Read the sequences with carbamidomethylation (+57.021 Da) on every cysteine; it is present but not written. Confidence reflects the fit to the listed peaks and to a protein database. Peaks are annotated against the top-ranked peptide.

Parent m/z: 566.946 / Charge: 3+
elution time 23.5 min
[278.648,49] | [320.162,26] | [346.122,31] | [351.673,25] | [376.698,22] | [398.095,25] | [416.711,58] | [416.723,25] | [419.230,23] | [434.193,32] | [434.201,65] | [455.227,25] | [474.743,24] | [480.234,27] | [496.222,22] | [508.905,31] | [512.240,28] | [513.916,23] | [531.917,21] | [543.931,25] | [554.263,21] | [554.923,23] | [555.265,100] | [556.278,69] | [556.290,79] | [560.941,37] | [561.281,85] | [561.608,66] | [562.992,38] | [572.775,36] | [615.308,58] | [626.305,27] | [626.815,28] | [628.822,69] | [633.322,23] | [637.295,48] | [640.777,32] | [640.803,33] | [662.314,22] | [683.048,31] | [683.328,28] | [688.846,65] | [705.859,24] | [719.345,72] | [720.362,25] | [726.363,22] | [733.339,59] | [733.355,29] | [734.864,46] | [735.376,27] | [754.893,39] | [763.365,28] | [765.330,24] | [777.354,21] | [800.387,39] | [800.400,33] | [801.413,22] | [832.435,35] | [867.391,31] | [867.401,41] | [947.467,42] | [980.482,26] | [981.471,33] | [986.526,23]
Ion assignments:
y5^2 278.648
b3 346.122
y7^2 416.723
y4 419.230
b7^2 434.201
y5 556.290
parent-H2O^3 560.941
b5 615.308
b10^2 640.803
y6 719.345
y12-NH3^2 726.363
b12^2 733.339
y12^2 734.864
y7 832.435
b7 867.391
y8 947.467
b8 980.482
ID: TEDRLHDLYHANSK (99%)
Chemical formula: C72H111N23O25 | Monoisotopic mass: 1697.8121 Da | Protein match: Serine hydroxymethyltransferase (glyA, A0ABY6HW69) | Location: 243-256 | Measured neutral mass: 1697.816 Da | Stretches of unproven order: T1-E2, R4-L5, A11-N12, S13-K14

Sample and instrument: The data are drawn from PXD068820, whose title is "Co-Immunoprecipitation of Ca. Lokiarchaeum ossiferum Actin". Species of origin: Candidatus Lokiarchaeum ossiferum. The sample: material: formaldehyde-crosslinked cell lysate; treatment: IgG beads (control); extract: immunoprecipitation, on-bead digest. Proteins were subjected to digestion with trypsin. Acquisition was done on timsTOF HT.